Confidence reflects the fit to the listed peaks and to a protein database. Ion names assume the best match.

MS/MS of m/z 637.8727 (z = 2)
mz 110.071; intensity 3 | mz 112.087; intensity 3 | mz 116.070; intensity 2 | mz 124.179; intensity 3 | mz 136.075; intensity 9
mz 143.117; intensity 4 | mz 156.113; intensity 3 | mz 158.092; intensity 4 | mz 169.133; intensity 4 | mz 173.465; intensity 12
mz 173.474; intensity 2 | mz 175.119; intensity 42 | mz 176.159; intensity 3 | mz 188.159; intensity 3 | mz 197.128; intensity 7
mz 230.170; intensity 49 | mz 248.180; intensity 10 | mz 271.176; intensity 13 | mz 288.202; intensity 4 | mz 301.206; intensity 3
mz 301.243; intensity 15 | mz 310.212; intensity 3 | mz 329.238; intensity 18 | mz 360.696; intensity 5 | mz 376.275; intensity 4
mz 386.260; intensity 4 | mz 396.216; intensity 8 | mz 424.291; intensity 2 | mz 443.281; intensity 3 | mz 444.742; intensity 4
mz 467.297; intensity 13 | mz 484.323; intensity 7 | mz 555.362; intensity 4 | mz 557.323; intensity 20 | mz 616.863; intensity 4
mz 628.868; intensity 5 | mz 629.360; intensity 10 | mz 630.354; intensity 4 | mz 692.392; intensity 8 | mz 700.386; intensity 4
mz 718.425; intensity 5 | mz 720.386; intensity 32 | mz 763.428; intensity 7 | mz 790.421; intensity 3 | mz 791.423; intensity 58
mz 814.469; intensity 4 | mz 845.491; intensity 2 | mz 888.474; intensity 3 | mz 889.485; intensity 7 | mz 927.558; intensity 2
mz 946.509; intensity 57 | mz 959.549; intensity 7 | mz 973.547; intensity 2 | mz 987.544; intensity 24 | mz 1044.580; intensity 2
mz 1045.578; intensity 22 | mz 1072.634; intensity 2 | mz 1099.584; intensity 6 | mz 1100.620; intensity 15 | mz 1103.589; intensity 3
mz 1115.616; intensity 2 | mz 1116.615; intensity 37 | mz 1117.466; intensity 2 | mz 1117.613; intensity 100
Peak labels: 112.087 is imm. R-NH3 | 136.075 is imm. Y | 158.092 is y1-NH3 | 169.133 is internal PV-CO | 175.119 is y1 | 197.128 is internal PV | 230.170 is tag ion | 271.176 is y2-NH3 | 288.202 is y2 | 301.243 is a1 | 310.212 is internal PVL | 329.238 is b1 | 386.260 is b2 | 443.281 is b3 | 467.297 is y4-NH3 | 484.323 is y4 | 555.362 is y5 | 557.323 is b4 | 628.868 is precursor-H2O^2+ | 629.360 is precursor-NH3^2+ | 692.392 is a5 | 718.425 is y6 | 720.386 is b5 | 763.428 is a6 | 791.423 is b6 | 888.474 is b7 | 889.485 is y8 | 946.509 is y9 | 959.549 is a8 | 987.544 is b8 | 1072.634 is a9 | 1100.620 is b9
First choice: (+229.16)-VGGNYAPVLR, probability 0.99
Modifications: a TMT 6/10/11-plex tag on the N-terminus
Elemental formula: C55[13C]4H96N15[15N]O15
Error: -2.9 ppm
Protein match: Branched-chain amino acid aminotransferase-like protein (CTHT_0055720, G0SC31)
Residues: 193-202

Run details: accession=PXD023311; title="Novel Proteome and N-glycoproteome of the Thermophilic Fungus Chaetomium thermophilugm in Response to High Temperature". Organism(s): Thermochaetoides thermophila. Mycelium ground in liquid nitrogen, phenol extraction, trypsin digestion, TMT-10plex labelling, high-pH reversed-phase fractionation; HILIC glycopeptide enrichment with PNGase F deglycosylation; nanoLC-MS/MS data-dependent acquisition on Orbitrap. Sample details: strain: CGMCC 3.17990; material: mycelium; medium: CCM medium; time: 3 days growth; temperature: 30, 50 and 55 °C mixed in one TMT set; fraction: 6. Digestion of the proteins employed trypsin. Measured on Q Exactive Plus (HCD).